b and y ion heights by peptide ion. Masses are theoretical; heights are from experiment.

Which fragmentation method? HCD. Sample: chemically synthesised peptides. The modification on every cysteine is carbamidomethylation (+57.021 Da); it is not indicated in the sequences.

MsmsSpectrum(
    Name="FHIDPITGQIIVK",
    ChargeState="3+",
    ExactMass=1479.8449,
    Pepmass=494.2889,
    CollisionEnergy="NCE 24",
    mz=[758.48, 610.30, 657.43, 513.25, 723.38, 379.74, 412.72, 305.65, 285.13, 600.41, 147.11, 472.35, 246.18, 359.27, 362.19, 257.13, 398.22, 561.80, 1009.51, 824.43, 1122.59],
    y=[999, 659, 320, 280, 200, 150, 80, 70, 60, 60, 50, 50, 40, 40, 30, 20, 20, 20, 20, 10, 10],
    label=["y7", "b5", "y6", "b4", "b6", "y7^2+", "b7^2+", "b5^2+", "b2", "y5", "y1", "y4", "y2", "y3", "b6^2+", "b4^2+", "b3", "b10^2+", "b9", "b7", "b10"]
)

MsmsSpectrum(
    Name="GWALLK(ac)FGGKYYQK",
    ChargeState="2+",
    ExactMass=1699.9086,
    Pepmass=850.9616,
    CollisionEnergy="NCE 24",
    mz=[990.50, 1160.61, 843.44, 315.15, 1273.69, 729.41, 693.89, 428.23, 711.42, 858.49, 1263.69, 1426.75, 637.35, 275.17, 601.30, 147.11, 541.31, 1554.81, 438.23, 786.41, 244.11],
    y=[999, 849, 829, 669, 609, 599, 529, 490, 350, 320, 320, 300, 250, 240, 240, 210, 140, 140, 110, 110, 100],
    label=["y8", "y9", "y7", "b3", "y10", "y12^2+", "y11^2+", "b4", "b6", "b7", "b11", "b12", "y10^2+", "y2", "y4", "y1", "b5", "b13", "y3", "y6", "b2"]
)

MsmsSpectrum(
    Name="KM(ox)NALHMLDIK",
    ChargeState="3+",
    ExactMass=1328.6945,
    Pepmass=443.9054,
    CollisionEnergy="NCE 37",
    mz=[147.11, 260.20, 356.18, 574.30, 619.35, 375.22, 711.36, 461.22, 488.31, 421.70, 756.41, 535.76, 276.14, 378.71, 390.18, 435.25, 478.25, 869.49],
    y=[999, 840, 393, 287, 138, 85, 85, 74, 74, 64, 64, 53, 32, 32, 32, 11, 11, 11],
    label=["y1", "y2", "b6^2+", "b5", "y5", "y3", "b6", "b4", "y4", "b7^2+", "y6", "b9^2+", "b2", "y6^2+", "b3", "y7^2+", "b8^2+", "y7"]
)

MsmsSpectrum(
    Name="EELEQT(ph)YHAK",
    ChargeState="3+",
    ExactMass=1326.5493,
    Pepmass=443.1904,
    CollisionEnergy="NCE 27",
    mz=[355.21, 535.24, 218.15, 518.27, 147.11, 414.18, 259.09, 827.34, 478.70, 699.29, 259.64, 956.39, 372.18, 501.22, 178.11],
    y=[999, 909, 879, 819, 699, 529, 490, 380, 360, 270, 260, 190, 180, 130, 50],
    label=["y3", "y8^2+", "y2", "y4", "y1", "y6^2+", "b2", "y6", "y7^2+", "y5", "y4^2+", "y7", "b3", "b4", "y3^2+"]
)

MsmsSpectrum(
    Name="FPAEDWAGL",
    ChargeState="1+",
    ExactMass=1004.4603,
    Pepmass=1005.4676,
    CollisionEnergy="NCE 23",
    mz=[817.35, 746.31, 560.24, 874.37, 445.21, 858.40, 690.31, 446.24, 245.13, 561.27, 761.35, 316.17, 260.16],
    y=[999, 529, 360, 250, 150, 130, 60, 50, 40, 30, 30, 20, 10],
    label=["b7", "b6", "b5", "b8", "b4", "y8", "y6", "y4", "b2", "y5", "y7", "b3", "y3"]
)

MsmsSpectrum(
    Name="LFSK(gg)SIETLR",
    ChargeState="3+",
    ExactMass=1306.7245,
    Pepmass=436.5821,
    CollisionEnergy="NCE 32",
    mz=[518.29, 718.41, 389.25, 631.38, 175.12, 261.16, 288.20, 524.29, 480.78, 677.36, 597.83, 960.55, 348.19, 1047.58],
    y=[999, 939, 430, 280, 200, 160, 90, 90, 70, 50, 40, 40, 30, 30],
    label=["y4", "y6", "y3", "y5", "y1", "b2", "y2", "y8^2+", "y7^2+", "b5", "y9^2+", "y7", "b3", "y8"]
)

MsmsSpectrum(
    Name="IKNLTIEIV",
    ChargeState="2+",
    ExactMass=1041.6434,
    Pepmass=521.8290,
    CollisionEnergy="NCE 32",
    mz=[812.49, 118.09, 231.17, 683.45, 570.36, 925.57, 242.19, 356.23, 406.75, 469.31, 929.57],
    y=[999, 709, 529, 260, 250, 170, 100, 90, 90, 80, 70],
    label=["b7", "y1", "y2", "b6", "b5", "b8", "b2", "b3", "b7^2+", "b4", "y8"]
)

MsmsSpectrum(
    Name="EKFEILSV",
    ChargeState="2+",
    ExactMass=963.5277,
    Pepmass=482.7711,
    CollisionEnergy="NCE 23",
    mz=[205.12, 118.09, 760.42, 847.46, 647.34, 318.20, 534.26, 424.23, 258.14, 380.72, 405.21, 431.29, 707.40],
    y=[999, 310, 300, 170, 160, 100, 50, 30, 20, 20, 20, 20, 20],
    label=["y2", "y1", "b6", "b7", "b5", "y3", "b4", "b7^2+", "b2", "b6^2+", "b3", "y4", "y6"]
)

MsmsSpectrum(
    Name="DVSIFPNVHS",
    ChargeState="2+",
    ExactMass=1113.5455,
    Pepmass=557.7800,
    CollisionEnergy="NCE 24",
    mz=[700.34, 553.27, 900.46, 215.10, 302.13, 813.43, 450.73, 415.22, 350.67, 562.29, 243.11, 106.05, 505.26, 500.27, 1009.51],
    y=[999, 659, 629, 370, 250, 190, 170, 130, 110, 90, 50, 40, 30, 20, 10],
    label=["y6", "y5", "y8", "b2", "b3", "y7", "y8^2+", "b4", "y6^2+", "b5", "y2", "y1", "b9^2+", "y9^2+", "b9"]
)

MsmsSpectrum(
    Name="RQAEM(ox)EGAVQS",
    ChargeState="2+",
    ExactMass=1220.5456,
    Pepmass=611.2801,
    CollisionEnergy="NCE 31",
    mz=[889.38, 988.45, 409.68, 234.11, 818.35, 445.20, 381.17, 485.25, 761.32, 316.64, 632.28, 106.05, 333.18, 494.73],
    y=[999, 659, 280, 240, 240, 120, 100, 70, 70, 50, 50, 40, 40, 30],
    label=["b8", "b9", "b7^2+", "y2", "b7", "b8^2+", "b6^2+", "b4", "b6", "b5^2+", "b5", "y1", "y3", "b9^2+"]
)

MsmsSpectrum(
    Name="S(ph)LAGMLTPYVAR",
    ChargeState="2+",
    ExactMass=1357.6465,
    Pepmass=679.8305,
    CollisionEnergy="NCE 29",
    mz=[1007.53, 706.39, 605.34, 819.47, 352.13, 281.09, 1078.57, 950.51, 409.15, 246.16, 175.12, 540.19],
    y=[999, 829, 789, 789, 300, 250, 240, 210, 130, 90, 70, 20],
    label=["y9", "y6", "y5", "y7", "b3", "b2", "y10", "y8", "b4", "y2", "y1", "b5"]
)

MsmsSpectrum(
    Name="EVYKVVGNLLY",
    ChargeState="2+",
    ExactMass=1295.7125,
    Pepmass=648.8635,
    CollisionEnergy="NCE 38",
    mz=[182.08, 619.34, 295.17, 889.48, 229.12, 718.41, 1002.56, 520.28, 775.43, 392.18, 453.28, 501.78, 905.55, 388.22, 1068.61],
    y=[999, 519, 490, 400, 370, 250, 210, 200, 180, 140, 50, 20, 20, 10, 10],
    label=["y1", "b5", "y2", "b8", "b2", "b6", "b9", "b4", "b7", "b3", "y8^2+", "b9^2+", "y8", "b7^2+", "y9"]
)